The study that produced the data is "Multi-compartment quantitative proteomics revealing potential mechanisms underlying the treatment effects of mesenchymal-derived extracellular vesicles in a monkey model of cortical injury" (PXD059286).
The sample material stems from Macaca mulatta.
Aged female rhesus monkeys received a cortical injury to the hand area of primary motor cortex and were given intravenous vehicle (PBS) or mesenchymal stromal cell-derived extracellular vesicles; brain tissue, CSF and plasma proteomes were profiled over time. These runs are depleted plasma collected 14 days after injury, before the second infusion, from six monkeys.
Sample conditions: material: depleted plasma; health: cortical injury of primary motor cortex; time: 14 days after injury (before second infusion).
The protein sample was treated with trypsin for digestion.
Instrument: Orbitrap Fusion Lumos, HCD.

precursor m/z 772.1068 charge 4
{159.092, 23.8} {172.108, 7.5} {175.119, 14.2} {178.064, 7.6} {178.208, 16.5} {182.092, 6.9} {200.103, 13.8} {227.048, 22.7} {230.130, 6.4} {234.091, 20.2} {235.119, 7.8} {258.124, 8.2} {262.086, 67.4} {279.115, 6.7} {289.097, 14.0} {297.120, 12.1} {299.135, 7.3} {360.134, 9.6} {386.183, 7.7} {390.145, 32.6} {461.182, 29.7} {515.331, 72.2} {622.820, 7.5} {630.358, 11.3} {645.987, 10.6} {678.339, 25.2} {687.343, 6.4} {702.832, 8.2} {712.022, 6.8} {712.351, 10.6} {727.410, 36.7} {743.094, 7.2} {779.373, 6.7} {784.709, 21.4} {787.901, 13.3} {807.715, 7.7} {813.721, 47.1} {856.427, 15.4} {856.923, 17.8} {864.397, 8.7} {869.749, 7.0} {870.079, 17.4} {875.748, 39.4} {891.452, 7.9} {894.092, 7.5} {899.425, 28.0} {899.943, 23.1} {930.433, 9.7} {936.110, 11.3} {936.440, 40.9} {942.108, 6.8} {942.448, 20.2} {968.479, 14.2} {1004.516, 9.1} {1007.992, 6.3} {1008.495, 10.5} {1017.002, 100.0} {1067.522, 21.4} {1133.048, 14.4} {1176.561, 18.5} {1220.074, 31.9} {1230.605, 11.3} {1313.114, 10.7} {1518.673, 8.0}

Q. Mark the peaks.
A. 175.12 is y1 +R, 515.33 is y5, 630.36 is y6 +N[+0.9840], 727.41 is y7 +P, 1004.52 is y9 +NY, 1230.61 is y11 +PE, 787.90 is y14++ +SRT, 856.43 is y15++ +H, 899.94 is y16++ +S, 968.48 is y17++ +H, 645.99 is y17+++, 1017.00 is y18++ +P, 678.34 is y18+++, 1067.52 is y19++ +T, 712.02 is y19+++, 1133.05 is y20++ +M, 1176.56 is y21++ +S, 784.71 is y21+++, 1220.07 is y22++ +S, 813.72 is y22+++, 1313.11 is y23++ +W, 875.75 is y23+++, 899.43 is y24+++ +A, 942.11 is y25+++ +Q, 262.09 is b2 +TC[+57.0215], 390.15 is b3 +Q, 461.18 is b4 +A, 1007.99 is y18-H2O++, 1008.50 is y18-NH3++, 234.09 is a2, 172.11 is int. QA-CO, 200.10 is int. QA, 230.13 is int. AW-CO, 235.12 is int. PH, 258.12 is int. AW, 289.10 is int. C[+57.0215]Q, 360.13 is int. C[+57.0215]QA, 386.18 is int. QAW, 159.09 is imm. W, 712.35 is y19+++ isotope, 856.92 is y15++ isotope, 942.45 is y25+++ isotope

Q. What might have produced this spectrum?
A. {"TC[+57.0215]QAWSSMTPHSHSRTPENYPN[+0.9840]GGLIR": 0.99}

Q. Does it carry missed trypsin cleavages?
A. The number of missed sites is 1: after R15.

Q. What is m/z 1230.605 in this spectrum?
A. Ion: y11. m/z: 1230.605. Corresponds to the last 11 residues (PENYPNGGLIR), charge 1+.

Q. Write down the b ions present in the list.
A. b2, b3 and b4.

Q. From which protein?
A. Apolipoprotein(a) (LPA, P14417), residues 70 to 96; number of other genes with the same peptide: 1.